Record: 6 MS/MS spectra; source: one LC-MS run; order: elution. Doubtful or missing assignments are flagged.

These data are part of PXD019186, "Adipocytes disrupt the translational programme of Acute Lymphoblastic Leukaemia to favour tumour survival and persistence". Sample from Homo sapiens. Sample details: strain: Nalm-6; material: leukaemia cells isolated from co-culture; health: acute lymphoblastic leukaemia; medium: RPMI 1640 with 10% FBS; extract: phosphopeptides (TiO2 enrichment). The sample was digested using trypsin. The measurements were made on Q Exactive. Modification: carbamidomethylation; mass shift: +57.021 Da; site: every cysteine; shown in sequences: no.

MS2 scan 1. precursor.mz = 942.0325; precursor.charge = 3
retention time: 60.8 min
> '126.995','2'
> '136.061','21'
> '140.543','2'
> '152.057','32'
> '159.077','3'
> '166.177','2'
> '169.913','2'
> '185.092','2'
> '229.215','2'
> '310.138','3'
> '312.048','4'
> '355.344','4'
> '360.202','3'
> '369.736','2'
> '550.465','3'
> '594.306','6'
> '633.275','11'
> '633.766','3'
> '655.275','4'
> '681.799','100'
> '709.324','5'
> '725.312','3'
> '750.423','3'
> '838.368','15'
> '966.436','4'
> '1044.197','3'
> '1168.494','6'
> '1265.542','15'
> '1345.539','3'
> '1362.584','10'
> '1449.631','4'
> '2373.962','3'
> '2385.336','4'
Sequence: GTS[+79.9663]DSSSGNVSEGESPPDSQEDSFQGR at M+1
Est. probability: 25%
Runners-up: GTSDS[+79.9663]SSGNVSEGESPPDSQEDSFQGR at M+1 (prob. 20%); GTSDSSSGNVS[+79.9663]EGESPPDSQEDSFQGR at M+1 (prob. 15%); GTSDSS[+79.9663]SGNVSEGESPPDSQEDSFQGR at M+1 (prob. 15%); something else (prob. 25%)
The fragments leave the site open.
Assigned peaks, taking the likeliest candidate: b2 at 159.077 | internal-SP at 185.092 | internal-PPD at 310.138 | y3 at 360.202 | y5 at 594.306 | y11^2 at 633.275 | y12^2 at 681.799 | y6 at 709.324 | y13^2 at 725.312 | y7 at 838.368 | y8 at 966.436 | y10 at 1168.494 | y11 at 1265.542 | y12-NH3 at 1345.539 | y12 at 1362.584 | y13 at 1449.631

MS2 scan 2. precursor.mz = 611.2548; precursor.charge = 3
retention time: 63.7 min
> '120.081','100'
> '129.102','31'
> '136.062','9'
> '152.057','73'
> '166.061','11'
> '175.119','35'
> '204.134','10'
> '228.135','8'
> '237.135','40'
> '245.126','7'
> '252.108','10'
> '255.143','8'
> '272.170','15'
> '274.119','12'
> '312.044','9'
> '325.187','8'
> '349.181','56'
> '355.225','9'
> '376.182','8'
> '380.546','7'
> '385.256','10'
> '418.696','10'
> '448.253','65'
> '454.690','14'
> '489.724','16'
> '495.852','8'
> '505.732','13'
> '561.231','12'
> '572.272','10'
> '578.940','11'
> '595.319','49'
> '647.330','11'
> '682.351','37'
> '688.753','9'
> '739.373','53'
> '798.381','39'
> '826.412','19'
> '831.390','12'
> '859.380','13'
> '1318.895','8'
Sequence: VHGDDSLS[+79.9663]DSGSFVSSR
Est. probability: 90%
Runners-up: VHGDDS[+79.9663]LSDSGSFVSSR (prob. 10%)
The fragments leave the site open.
Calculated monoisotopic mass: 1830.7422 Da
Assigned peaks, taking the likeliest candidate: imm F at 120.081 | y1 at 175.119 | b2 at 237.135 | y2-NH3 at 245.126 | y3 at 349.181 | y4 at 448.253 | b9-H3PO4^2 at 454.690 | y10-H3PO4^2 at 505.732 | y5 at 595.319 | y6 at 682.351 | y7 at 739.373 | y8 at 826.412

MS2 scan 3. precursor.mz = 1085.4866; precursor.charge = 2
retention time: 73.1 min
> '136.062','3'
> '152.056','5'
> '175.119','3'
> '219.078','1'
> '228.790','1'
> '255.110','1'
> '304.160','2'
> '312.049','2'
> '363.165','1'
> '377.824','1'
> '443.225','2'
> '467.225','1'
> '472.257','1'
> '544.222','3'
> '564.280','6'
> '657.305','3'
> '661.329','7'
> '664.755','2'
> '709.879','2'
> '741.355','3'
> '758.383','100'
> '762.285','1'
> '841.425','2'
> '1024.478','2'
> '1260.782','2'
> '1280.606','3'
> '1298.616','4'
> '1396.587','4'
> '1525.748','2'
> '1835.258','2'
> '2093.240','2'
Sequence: LSMSQGAVANANST[+79.9663]PPPYER
Est. probability: 80%
Runners-up: LSMSQGAVANANS[+79.9663]TPPPYER (prob. 10%)
The fragments leave the site open.
Assigned peaks, taking the likeliest candidate: y1 at 175.119 | internal-SM at 219.078 | y2 at 304.160 | y3 at 467.225 | y4 at 564.280 | b7-H2O at 657.305 | y5 at 661.329 | y6-NH3 at 741.355 | y6 at 758.383 | y7-H3PO4 at 841.425 | y12-H3PO4 at 1298.616 | y12 at 1396.587 | y15-H3PO4 at 1525.748

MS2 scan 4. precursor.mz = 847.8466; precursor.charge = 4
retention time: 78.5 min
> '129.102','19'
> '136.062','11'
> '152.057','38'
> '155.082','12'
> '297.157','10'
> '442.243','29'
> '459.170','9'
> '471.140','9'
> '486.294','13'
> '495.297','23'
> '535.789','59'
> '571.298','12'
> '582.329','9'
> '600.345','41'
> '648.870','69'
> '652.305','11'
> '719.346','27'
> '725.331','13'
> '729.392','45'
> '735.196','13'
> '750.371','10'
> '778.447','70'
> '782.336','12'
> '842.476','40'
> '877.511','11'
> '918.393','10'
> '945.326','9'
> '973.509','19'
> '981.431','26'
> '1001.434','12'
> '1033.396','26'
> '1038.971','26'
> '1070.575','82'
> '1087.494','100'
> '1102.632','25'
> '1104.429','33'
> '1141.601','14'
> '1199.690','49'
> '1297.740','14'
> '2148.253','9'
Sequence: S[+79.9663]PHS[+79.9663]PS[+79.9663]PIATPPSQSSSCSDAPMLSTVHSAK
Est. probability: 80%
Runners-up: something else (prob. 20%)
Assigned peaks: y1-H2O at 129.102 | y4 at 442.243 | b4-H3PO4 at 471.140 | y10^2 at 535.789 | y11^2 at 571.298 | y21^3 at 725.331 | y7 at 729.392 | b6-H3PO4 at 735.196 | y8 at 842.476 | b8-H3PO4 at 945.326 | y9 at 973.509 | y19-H2O^2 at 981.431 | y20^2 at 1038.971 | y10 at 1070.575 | y21^2 at 1087.494 | y11 at 1141.601

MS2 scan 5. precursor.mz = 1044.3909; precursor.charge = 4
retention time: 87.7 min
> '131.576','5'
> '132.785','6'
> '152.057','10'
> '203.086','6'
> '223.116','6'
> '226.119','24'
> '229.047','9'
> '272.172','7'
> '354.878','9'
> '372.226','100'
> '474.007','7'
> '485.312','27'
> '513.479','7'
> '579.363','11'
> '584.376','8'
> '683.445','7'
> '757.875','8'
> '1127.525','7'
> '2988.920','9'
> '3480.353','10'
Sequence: MAPPPKEVEEDS[+79.9663]EDEEMSEDEEDDS[+79.9663]S[+79.9663]GEEVVIPQK
Est. probability: 15%
Runners-up: MAPPPKEVEEDSEDEEMS[+79.9663]EDEEDDS[+79.9663]S[+79.9663]GEEVVIPQK (prob. 15%); MAPPPKEVEEDS[+79.9663]EDEEMS[+79.9663]EDEEDDSS[+79.9663]GEEVVIPQK (prob. 15%); MAPPPKEVEEDS[+79.9663]EDEEMS[+79.9663]EDEEDDS[+79.9663]SGEEVVIPQK (prob. 15%); something else (prob. 40%)
The fragments leave the site open.
Assigned peaks, taking the likeliest candidate: b2 at 203.086 | internal-PQ at 226.119 | y3 at 372.226 | y4 at 485.312 | y5 at 584.376 | y6 at 683.445

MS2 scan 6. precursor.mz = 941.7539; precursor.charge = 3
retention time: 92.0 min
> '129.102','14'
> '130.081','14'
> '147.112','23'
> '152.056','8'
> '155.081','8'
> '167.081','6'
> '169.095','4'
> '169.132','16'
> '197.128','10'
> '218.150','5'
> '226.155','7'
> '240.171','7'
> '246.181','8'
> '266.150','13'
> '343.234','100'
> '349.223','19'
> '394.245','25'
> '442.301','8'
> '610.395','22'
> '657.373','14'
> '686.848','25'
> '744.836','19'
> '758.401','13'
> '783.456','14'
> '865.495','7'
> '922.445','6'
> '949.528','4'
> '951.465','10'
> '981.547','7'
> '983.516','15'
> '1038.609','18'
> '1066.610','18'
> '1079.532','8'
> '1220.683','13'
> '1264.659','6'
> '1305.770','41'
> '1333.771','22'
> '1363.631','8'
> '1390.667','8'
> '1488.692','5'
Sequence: KPPAPPS[+79.9663]PVQSQS[+79.9663]PSTNWS[+79.9663]PAVPVK
Est. probability: 80%
Runners-up: KPPAPPS[+79.9663]PVQS[+79.9663]QSPSTNWS[+79.9663]PAVPVK (prob. 15%)
The fragments leave the site open.
Assigned peaks, taking the likeliest candidate: y1-H2O at 129.102 | y1 at 147.112 | internal-PV-CO at 169.132 | internal-PV at 197.128 | b2 at 226.155 | y2 at 246.181 | internal-PPA at 266.150 | y3 at 343.234 | b4 at 394.245 | y4 at 442.301 | y6 at 610.395 | b7-H3PO4 at 657.373 | y8-H3PO4 at 865.495 | b9 at 951.465 | b10-H3PO4 at 981.547 | b10 at 1079.532 | y12-H3PO4 at 1264.659 | b13-H3PO4 at 1363.631